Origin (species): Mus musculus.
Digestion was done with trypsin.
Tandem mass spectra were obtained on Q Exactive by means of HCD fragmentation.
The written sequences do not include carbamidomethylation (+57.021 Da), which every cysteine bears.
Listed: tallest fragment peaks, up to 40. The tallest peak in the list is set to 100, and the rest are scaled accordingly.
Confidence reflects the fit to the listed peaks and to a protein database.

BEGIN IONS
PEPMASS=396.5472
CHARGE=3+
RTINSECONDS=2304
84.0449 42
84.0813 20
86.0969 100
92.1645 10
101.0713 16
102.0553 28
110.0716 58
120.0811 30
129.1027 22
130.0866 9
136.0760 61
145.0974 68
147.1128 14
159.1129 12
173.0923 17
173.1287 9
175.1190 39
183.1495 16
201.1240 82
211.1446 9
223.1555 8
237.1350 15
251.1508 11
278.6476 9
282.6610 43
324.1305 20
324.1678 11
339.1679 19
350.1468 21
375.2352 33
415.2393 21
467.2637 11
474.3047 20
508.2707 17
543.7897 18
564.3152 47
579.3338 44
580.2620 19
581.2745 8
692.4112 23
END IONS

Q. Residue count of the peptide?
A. 11 amino acid residues.

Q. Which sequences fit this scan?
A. TAGEHLGVTFR [almost certain]

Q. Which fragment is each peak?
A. imm. E-H2O (84.0449), imm. L/I (86.0969), imm. E (102.0553), imm. H (110.0716), imm. F (120.0811), a2 (145.0974), b2 (173.0923), int VT-CO (173.1287), y1 (175.1190), int VT (201.1240), int HL-CO (223.1555), int HL (251.1508), int GEH (324.1305), y7 2+ (415.2393), y9 2+ (508.2707), y10 2+ (543.7897), y6 (692.4112)